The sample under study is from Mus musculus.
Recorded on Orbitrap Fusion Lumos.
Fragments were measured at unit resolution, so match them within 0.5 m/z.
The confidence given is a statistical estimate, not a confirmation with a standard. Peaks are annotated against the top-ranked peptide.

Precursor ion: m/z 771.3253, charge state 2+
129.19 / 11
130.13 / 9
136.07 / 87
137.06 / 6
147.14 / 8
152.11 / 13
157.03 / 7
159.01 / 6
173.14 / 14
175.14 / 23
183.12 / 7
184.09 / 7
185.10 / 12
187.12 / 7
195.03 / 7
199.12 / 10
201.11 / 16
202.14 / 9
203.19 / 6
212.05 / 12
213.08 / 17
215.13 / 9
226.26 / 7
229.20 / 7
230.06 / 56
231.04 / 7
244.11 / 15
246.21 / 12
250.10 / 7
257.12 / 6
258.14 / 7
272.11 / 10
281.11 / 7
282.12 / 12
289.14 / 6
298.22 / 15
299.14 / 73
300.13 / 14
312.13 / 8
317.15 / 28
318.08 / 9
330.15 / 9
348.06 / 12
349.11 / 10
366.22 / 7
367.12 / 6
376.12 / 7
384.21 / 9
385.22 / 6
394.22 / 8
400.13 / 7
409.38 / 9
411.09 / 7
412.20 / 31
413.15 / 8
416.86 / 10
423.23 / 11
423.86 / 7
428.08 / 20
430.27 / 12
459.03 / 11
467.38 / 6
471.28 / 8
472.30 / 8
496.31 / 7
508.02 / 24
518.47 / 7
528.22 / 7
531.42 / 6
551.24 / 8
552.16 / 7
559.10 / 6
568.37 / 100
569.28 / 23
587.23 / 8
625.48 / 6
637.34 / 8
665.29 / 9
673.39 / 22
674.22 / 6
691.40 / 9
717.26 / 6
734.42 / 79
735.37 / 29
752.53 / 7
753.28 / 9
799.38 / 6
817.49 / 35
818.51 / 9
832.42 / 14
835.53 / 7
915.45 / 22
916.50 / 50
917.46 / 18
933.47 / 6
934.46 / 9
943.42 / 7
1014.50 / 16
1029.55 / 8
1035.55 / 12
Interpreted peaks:
- y1, 175.14
- y2, 246.21
- y4, 471.28
- y5, 568.37
- y6, 735.37
- y7, 832.42
- y7 2+, 416.86
- b2, 230.06
- b3, 317.15
- b4, 430.27
- y2-NH3, 229.20
- y6-H3PO4, 637.34
- y6-H2O, 717.26
- y7-H3PO4, 734.42
- y8-H3PO4, 915.45
- y9-H3PO4, 1014.50
- b2-H2O, 212.05
- b2-NH3, 213.08
- b3-H2O, 299.14
- b4-H2O, 412.20
- a3, 289.14
- y5 isotope, 569.28
What it could be: {"NDSIVT(+79.97)PS(+79.97)PPQAR": "99%"}
Modified residues: phosphorylation on T6 and phosphorylation on S8; Precursor error: +2.4 ppm; Matched intensity: 41%; Backbone bonds with an ion: 9 of 12; Protein: Mitochondrial fission factor (Mff, Q6PCP5); Taxon: Mus musculus; Precursor neutral mass: 1540.636 Da